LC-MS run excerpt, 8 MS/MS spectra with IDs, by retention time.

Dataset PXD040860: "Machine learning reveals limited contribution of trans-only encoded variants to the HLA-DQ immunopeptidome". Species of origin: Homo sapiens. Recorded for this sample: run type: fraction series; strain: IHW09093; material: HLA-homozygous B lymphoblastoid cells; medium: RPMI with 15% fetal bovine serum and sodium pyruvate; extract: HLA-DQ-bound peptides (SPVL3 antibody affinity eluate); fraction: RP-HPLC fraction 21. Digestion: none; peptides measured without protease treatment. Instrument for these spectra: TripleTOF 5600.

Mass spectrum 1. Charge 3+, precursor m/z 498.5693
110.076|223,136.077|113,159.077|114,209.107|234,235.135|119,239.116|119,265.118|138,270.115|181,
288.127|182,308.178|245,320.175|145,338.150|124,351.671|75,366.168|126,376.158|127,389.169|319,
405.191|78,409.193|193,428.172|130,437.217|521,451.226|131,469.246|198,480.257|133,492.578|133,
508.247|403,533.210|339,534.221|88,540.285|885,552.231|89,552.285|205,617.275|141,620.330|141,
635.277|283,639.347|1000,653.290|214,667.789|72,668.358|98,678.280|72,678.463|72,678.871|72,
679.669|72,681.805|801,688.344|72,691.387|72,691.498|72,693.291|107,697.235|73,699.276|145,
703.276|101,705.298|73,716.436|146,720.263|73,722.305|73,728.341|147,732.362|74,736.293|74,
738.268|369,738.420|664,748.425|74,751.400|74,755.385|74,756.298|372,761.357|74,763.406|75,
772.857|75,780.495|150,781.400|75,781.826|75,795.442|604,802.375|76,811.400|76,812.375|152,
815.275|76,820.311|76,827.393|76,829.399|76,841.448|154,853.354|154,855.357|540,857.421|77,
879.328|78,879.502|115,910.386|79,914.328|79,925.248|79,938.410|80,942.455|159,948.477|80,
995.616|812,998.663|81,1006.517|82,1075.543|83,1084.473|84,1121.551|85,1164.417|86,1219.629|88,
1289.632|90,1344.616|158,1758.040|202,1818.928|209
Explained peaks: 469.25 [y4] | 540.29 [y5] | 639.35 [y6] | 320.18 [y6^2] | 738.42 [y7] | 841.45 [y8] | 942.46 [y9] | 159.08 [b2] | 288.13 [b3] | 389.17 [b4] | 552.23 [b5] | 653.29 [b6] | 756.30 [b7] | 855.36 [b8] | 681.81 [b13^2] | 451.23 [y4-H2O] | 270.12 [b3-H2O] | 534.22 [b5-H2O] | 635.28 [b6-H2O] | 738.27 [b7-H2O] | 1344.62 [b13-H2O] | 492.58 [p-H2O^3] | 209.11 [AH internal] | 265.12 [TY internal] | 308.18 [VAH internal] | 338.15 [AHE internal] | 366.17 [TYT internal] | 437.22 [VAHE internal] | 136.08 [Imm-Y]
Leading candidate: TGETYTCVVAHEAL
Est. probability: 99%
Modifications: none
Formula: C64H100N16O23S
Precursor error: -0.5 ppm
Explained intensity: 49%
Protein's organism: Homo sapiens

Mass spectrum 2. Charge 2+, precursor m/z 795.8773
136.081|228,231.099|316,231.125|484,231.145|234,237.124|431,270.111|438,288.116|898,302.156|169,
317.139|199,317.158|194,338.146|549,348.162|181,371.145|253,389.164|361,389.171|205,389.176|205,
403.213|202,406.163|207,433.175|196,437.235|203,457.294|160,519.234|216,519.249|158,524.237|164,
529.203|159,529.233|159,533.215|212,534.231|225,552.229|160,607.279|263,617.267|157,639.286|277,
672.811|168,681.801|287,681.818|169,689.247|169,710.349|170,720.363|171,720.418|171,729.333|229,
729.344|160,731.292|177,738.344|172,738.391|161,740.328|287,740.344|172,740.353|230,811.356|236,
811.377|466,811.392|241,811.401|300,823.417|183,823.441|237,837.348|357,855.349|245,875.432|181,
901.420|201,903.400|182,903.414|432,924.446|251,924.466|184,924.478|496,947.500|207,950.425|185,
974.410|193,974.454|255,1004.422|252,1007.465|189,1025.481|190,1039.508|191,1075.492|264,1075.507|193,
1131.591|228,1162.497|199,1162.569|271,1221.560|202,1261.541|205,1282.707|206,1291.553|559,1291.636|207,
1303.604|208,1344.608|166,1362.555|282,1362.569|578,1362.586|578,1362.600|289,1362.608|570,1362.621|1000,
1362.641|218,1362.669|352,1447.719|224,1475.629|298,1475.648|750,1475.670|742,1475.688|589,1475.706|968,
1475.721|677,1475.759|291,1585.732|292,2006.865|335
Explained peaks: 1039.51 [y10] | 1303.60 [y12] | 288.12 [b3] | 389.16 [b4] | 552.23 [b5] | 855.35 [b8] | 1025.48 [b10] | 1162.50 [b11] | 1291.55 [b12] | 1362.60 [b13] | 681.80 [b13^2] | 1475.69 [b14] | 738.34 [b14^2] | 270.11 [b3-H2O] | 371.15 [b4-H2O] | 534.23 [b5-H2O] | 837.35 [b8-H2O] | 1007.47 [b10-H2O] | 1344.61 [b13-H2O] | 672.81 [b13-H2O^2] | 729.34 [b14-H2O^2] | 524.24 [a5] | 302.16 [CVV internal] | 338.15 [AHE internal]
Leading candidate: TGETYTCVVAHEALP
Est. probability: 99%
Modifications: none
Formula: C69H107N17O24S
Precursor error: +0.3 ppm
Explained intensity: 25%
Protein's organism: Homo sapiens

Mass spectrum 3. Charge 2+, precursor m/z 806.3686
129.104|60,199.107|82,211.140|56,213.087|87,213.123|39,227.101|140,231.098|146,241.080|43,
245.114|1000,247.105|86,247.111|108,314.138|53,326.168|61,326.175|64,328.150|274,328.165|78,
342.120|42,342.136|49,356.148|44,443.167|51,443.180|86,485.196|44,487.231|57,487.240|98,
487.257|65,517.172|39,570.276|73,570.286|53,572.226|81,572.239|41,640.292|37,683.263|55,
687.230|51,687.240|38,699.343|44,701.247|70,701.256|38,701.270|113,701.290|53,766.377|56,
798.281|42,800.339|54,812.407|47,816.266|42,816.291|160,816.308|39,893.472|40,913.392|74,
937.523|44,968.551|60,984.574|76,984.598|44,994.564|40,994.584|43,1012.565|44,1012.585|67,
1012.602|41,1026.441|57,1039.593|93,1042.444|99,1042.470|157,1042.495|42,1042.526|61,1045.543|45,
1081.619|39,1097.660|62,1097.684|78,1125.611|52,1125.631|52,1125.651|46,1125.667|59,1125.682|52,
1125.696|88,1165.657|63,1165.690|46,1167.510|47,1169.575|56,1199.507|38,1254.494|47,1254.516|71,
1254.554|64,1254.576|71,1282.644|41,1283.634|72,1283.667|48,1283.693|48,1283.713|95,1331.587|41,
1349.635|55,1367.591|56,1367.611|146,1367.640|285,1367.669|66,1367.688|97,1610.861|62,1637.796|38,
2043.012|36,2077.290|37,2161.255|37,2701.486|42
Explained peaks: 245.11 [y2] | 570.28 [y5] | 699.34 [y6] | 913.39 [b8] | 1042.47 [b9] | 1254.55 [b11] | 1367.61 [b12] | 227.10 [y2-H2O] | 1026.44 [y9-H2O] | 1367.59 [y12-H2O] | 766.38 [b7-H2O] | 1349.64 [b12-H2O] | 314.14 [PES internal] | 326.18 [IDP internal] | 342.14 [DPE internal] | 356.15 [EEP internal] | 443.18 [PESE internal] | 485.20 [EEEP internal] | 572.23 [PESEE internal] | 701.27 [PESEEE internal]
Leading candidate: LIDPESEEEPDLPE
Est. probability: 90%
Modifications: none
Formula: C69H106N14O30
Precursor error: +1.7 ppm
Explained intensity: 32%
Protein's organism: Homo sapiens

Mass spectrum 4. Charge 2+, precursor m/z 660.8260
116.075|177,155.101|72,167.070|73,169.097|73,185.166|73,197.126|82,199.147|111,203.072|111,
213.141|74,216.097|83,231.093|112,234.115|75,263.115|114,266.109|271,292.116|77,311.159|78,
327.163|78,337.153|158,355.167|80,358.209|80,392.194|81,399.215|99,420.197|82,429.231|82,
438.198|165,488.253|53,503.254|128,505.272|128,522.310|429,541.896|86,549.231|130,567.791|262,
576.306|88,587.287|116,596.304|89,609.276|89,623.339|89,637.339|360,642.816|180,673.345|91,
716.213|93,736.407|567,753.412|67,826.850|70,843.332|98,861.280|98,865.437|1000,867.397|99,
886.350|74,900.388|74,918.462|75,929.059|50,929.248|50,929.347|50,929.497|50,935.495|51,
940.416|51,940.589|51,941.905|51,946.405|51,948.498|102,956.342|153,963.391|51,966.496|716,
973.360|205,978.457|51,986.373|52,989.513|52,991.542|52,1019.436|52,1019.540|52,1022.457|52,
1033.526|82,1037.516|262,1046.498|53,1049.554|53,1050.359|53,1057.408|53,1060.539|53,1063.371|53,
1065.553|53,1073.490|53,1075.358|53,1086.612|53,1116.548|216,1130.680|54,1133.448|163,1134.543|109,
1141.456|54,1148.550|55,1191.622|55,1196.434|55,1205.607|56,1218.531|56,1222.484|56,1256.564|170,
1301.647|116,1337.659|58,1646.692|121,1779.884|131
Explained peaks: 522.31 [y4] | 637.34 [y5] | 736.41 [y6] | 865.44 [y7] | 966.50 [y8] | 1037.52 [y9] | 1134.54 [y10] | 567.79 [y10^2] | 1191.62 [y11] | 596.30 [y11^2] | 355.17 [b4] | 946.41 [b9] | 358.21 [y3-NH3] | 505.27 [y4-NH3] | 948.50 [y8-H2O] | 1019.54 [y9-H2O] | 1116.55 [y10-H2O] | 587.29 [y11-H2O^2] | 266.11 [b3-H2O] | 337.15 [b4-H2O] | 438.20 [b5-H2O] | 327.16 [a4] | 169.10 [PA internal]
Leading candidate: EGPATEVDFSLR
Est. probability: 99%
Modifications: none
Formula: C57H89N15O21
Precursor error: +1.3 ppm
Explained intensity: 47%
Protein's organism: Homo sapiens

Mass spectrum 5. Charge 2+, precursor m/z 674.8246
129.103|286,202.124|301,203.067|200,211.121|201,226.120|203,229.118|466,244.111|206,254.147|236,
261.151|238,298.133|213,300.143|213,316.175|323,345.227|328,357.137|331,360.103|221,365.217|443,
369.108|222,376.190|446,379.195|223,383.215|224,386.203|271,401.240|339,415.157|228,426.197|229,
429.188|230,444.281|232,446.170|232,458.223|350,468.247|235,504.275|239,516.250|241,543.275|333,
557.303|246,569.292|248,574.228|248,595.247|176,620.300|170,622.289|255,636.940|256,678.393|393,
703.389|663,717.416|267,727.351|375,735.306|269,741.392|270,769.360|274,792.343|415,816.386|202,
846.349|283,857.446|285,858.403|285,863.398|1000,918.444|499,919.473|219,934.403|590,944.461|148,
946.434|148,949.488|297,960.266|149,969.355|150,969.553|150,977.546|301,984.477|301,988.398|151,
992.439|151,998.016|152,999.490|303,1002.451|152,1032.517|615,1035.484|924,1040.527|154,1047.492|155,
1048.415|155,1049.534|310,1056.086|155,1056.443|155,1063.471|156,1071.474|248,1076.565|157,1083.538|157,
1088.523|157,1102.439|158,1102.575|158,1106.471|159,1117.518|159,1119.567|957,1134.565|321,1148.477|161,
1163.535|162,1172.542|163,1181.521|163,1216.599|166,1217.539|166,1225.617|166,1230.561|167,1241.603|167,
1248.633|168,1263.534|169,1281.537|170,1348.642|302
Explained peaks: 376.19 [y3] | 620.30 [y5] | 735.31 [y6] | 792.34 [y7] | 863.40 [y8] | 934.40 [y9] | 1035.48 [y10] | 1134.57 [y11] | 557.30 [b6] | 1216.60 [b12] | 846.35 [y8-NH3] | 1117.52 [y11-NH3] | 468.25 [b5-H2O] | 1083.54 [b11-H2O] | 1348.64 [p]
Leading candidate: DVVTAAGDMLKDN
Est. probability: 99%
Modifications: none
Formula: C55H93N15O22S
Precursor error: +0.5 ppm
Explained intensity: 21%
Protein's organism: Homo sapiens

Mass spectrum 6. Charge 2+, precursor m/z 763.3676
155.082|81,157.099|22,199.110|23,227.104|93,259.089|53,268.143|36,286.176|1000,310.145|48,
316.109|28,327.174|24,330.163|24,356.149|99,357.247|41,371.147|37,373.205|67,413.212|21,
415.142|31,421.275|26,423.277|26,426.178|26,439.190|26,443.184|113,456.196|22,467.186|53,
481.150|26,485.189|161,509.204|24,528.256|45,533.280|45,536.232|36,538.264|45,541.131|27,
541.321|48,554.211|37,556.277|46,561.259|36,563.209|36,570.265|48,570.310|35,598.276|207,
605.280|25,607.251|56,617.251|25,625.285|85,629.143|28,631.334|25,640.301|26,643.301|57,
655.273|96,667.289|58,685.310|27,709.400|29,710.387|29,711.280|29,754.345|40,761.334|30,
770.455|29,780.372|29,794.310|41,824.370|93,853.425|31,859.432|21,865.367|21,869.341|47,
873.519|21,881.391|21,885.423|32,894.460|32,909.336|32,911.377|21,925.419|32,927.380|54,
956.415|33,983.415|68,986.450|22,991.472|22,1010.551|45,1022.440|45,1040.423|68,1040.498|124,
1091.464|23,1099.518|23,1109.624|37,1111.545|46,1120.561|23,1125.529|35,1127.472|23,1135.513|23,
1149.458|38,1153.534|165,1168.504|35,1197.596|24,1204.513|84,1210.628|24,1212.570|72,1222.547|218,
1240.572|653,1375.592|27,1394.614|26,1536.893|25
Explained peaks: 286.18 [y3] | 373.21 [y4] | 598.28 [b5] | 824.37 [b7] | 925.42 [b8] | 1040.42 [b9] | 1153.53 [b10] | 1240.57 [b11] | 1394.61 [b13] | 1022.44 [b9-H2O] | 1135.51 [b10-H2O] | 1222.55 [b11-H2O] | 1125.53 [a10] | 1212.57 [a11] | 155.08 [PG internal] | 199.11 [PE-CO internal] | 227.10 [PE internal] | 259.09 [EE internal] | 330.16 [TDL internal] | 356.15 [PEE internal] | 443.18 [PETD internal] | 485.19 [PEEE internal] | 643.30 [PETDLS internal] | 711.28 [PEEEPE internal]
Leading candidate: LPEEEPETDLSPGL
Est. probability: 99%
Modifications: none
Formula: C66H104N14O27
Precursor error: +0.7 ppm
Explained intensity: 55%
Protein's organism: Homo sapiens

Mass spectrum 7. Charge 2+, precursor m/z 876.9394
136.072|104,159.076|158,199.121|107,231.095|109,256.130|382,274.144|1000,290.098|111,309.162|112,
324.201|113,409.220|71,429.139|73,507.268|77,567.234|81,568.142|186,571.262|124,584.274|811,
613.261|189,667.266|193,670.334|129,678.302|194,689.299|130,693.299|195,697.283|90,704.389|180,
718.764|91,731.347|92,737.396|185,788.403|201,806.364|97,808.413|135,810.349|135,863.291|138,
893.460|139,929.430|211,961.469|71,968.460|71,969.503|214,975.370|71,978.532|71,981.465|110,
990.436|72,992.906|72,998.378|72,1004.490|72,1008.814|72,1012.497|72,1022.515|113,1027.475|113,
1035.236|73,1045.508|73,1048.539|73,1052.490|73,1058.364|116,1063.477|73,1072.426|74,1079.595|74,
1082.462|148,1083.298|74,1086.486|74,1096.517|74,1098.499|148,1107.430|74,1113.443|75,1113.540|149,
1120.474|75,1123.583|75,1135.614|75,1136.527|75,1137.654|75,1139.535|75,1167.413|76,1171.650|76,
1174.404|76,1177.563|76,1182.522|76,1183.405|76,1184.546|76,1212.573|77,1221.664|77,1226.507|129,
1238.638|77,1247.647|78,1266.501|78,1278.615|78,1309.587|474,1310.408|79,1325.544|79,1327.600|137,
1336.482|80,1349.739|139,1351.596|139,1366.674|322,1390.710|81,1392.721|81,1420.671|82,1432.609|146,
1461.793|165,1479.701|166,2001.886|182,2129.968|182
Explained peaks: 274.14 [y3] | 731.35 [y8] | 961.47 [y10] | 893.46 [b9] | 1022.52 [b10] | 1238.64 [b12] | 1309.59 [b13] | 1366.67 [b14] | 1479.70 [b15] | 159.08 [y2-H2O] | 256.13 [y3-H2O] | 1113.54 [y12-H2O] | 507.27 [b5-H2O] | 704.39 [b7-NH3] | 1004.49 [b10-H2O] | 1120.47 [b11-NH3]
Leading candidate: DPVVNPVATEDTAGLPGT
Est. probability: 90%
Modifications: none
Formula: C75H121N19O29
Precursor error: +3.7 ppm
Explained intensity: 27%
Protein's organism: Homo sapiens

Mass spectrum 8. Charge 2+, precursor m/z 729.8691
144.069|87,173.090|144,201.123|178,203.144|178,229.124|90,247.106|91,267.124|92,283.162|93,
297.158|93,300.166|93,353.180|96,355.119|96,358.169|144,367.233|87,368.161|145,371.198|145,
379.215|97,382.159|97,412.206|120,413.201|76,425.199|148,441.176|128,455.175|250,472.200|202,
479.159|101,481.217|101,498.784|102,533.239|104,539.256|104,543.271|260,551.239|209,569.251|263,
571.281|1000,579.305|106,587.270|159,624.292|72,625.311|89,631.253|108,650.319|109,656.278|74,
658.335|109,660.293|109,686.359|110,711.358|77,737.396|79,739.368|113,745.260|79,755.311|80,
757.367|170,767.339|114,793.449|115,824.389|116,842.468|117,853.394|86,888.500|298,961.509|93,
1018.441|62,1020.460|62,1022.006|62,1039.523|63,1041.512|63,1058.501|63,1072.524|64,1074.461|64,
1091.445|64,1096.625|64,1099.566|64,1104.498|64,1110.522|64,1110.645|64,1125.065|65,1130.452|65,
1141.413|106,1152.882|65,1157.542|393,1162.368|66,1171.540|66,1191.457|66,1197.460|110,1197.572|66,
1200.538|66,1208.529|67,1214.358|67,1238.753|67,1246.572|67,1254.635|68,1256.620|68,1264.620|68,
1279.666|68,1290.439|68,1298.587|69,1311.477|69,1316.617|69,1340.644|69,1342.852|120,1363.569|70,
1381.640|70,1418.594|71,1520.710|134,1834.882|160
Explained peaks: 203.14 [y2] | 888.50 [y9] | 229.12 [b2] | 358.17 [b3] | 472.20 [b4] | 571.28 [b5] | 1157.54 [b11] | 1256.62 [b12] | 455.18 [b4-NH3] | 650.32 [b6-H2O] | 824.39 [b8-H2O] | 201.12 [a2] | 371.20 [VPSS internal] | 587.27 [PSSVTD internal]
Leading candidate: VEENVPSSVTDVAL
Est. probability: 90%
Modifications: none
Formula: C62H103N15O25
Precursor error: -0.9 ppm
Explained intensity: 29%
Protein's organism: Homo sapiens